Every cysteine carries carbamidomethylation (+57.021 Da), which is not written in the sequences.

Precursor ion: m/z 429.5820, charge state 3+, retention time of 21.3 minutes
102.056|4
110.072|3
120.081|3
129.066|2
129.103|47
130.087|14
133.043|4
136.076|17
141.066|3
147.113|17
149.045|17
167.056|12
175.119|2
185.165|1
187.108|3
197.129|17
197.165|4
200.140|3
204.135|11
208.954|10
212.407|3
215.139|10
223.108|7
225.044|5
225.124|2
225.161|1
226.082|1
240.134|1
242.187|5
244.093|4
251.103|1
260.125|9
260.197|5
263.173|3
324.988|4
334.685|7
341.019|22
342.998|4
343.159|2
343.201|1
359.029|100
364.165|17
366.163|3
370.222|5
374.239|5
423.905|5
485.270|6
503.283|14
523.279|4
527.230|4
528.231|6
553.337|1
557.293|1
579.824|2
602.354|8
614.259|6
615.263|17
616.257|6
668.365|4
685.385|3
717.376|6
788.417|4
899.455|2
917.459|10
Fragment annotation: 147.113 is y1 +K, 260.197 is y2 +I, 374.239 is y3 +N, 503.283 is y4 +E, 602.354 is y5 +V, 717.376 is y6 +D, 788.417 is y7 +A, 917.459 is y8 +E, 523.279 is y9++ +K, 579.824 is y10++ +L, 242.187 is b2 +KL, 685.385 is b6, 343.201 is b6++, 129.103 is y1-H2O, 130.087 is y1-NH3, 485.270 is y4-H2O, 899.455 is y8-H2O, 225.161 is b2-NH3, 553.337 is b5-NH3, 668.365 is b6-NH3, 334.685 is b6-NH3++, 423.905 is prec-NH3+++, 343.159 is int. VEN, 102.056 is imm(E)
Call: KLKEADVENIK
Confidence in the match: secure
Elemental formula: C56H99N15O19 | Matched intensity: 33% | Source protein: Uridine kinase (CD630_05570, Q189A1) | Protein positions: 117-127 | Species: Clostridioides difficile | Measured neutral mass: 1285.724 Da | Order taken from the database: none

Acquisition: The sample originates from Clostridioides difficile 630. The sample: strain: 630; material: spores; extract: total spore proteins, urea 8 M. The proteins had been digested by trypsin. The instrument was Q Exactive HF, and the fragmentation method was HCD.